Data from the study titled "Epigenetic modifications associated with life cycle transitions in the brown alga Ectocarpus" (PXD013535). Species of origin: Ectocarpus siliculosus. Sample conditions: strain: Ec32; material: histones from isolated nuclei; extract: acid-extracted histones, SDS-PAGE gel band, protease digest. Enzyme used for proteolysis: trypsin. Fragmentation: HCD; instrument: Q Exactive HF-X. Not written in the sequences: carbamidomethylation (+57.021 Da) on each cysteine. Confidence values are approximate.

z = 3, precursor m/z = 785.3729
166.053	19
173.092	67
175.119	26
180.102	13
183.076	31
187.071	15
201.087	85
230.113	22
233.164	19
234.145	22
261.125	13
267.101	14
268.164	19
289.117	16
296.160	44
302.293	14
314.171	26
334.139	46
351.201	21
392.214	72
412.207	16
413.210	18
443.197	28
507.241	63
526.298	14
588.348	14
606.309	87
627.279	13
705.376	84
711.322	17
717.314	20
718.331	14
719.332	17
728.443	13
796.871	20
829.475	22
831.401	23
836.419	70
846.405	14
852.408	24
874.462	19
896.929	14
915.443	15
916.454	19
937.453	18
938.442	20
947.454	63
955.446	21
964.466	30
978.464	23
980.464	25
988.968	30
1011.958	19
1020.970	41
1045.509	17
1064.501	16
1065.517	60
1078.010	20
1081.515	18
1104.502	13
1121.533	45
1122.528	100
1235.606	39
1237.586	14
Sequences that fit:
1) EALM[Oxidation]TTVHAM[Oxidation]TATQMVVDGTSK - probable
Molecular formula: C96H164N26O36S3
Calculated monoisotopic mass: 2353.0964 Da
Share of listed intensity explained: 56%
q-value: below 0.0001
Protein: Glyceraldehyde-3-phosphate dehydrogenase (GAP, D7FSU9)
Location: 214-235
Peak labels: 173.092 (a2); 183.076 (b2-H2O); 201.087 (b2); 230.113 (int(TQ)); 234.145 (y2); 261.125 (int(LM[Oxidation])); 296.160 (b3-H2O); 314.171 (b3); 392.214 (y4); 443.197 (b4-H2O); 507.241 (y5); 606.309 (y6); 705.376 (y7); 719.332 (y14-H2O²⁺); 796.871 (y15²⁺); 836.419 (y8); 846.405 (y16²⁺); 896.929 (y17²⁺); 938.442 (y18-H2O²⁺); 947.454 (y18²⁺); 964.466 (y9); 988.968 (y19-CH4SO²⁺); 1011.958 (y19-H2O²⁺); 1020.970 (y19²⁺); 1065.517 (y10); 1104.502 (b21²⁺)